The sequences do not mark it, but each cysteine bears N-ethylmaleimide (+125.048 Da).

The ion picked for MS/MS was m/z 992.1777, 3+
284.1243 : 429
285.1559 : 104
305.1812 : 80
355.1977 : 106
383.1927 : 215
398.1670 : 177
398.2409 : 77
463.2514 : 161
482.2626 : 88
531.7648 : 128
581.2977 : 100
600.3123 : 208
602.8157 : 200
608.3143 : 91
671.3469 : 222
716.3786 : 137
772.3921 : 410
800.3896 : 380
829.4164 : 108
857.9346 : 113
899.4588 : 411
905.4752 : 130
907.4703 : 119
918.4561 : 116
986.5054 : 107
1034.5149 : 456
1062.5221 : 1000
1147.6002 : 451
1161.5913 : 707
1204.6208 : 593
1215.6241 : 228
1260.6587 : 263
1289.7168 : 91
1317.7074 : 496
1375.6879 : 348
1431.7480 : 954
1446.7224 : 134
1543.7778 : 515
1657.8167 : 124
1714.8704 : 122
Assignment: LIRETYEEIGLNPADVVYVEAHGTGTK (almost certain, 99%)
Modifications: none
Theoretical neutral mass: 2973.5084 Da
Mass error: +1.0 ppm
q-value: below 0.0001
Precursor neutral mass: 2973.511 Da
Annotation:
284.1243  internal-PAD
285.1559  internal-GLN
305.1812  y3
383.1927  internal-PADV
398.1670  internal-NPAD
398.2409  internal-IGLN
463.2514  y5
482.2626  internal-PADVV
531.7648  y10^2
581.2977  y11^2
600.3123  y6
602.8157  b10^2
671.3469  y7
716.3786  b12^2
772.3921  y15^2
800.3896  y8
829.4164  y16^2
857.9346  b15^2
899.4588  y9
905.4752  b7
907.4703  b16^2
986.5054  precursor-NH3^3
1034.5149  b8
1062.5221  y10
1147.6002  b9
1161.5913  y11
1204.6208  b10
1260.6587  y12
1289.7168  a11
1317.7074  b11
1375.6879  y13
1431.7480  b12
1446.7224  y14
1543.7778  y15
1657.8167  y16
1714.8704  b15

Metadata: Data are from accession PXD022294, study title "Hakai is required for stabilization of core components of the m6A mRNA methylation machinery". This one is from Drosophila melanogaster. Experimental condition: strain: S2R+; material: cells; genotype: control knockdown (lacZ dsRNA). Digestion was done with trypsin. The peptide ions were fragmented by HCD; the mass spectrometer was Q Exactive Plus.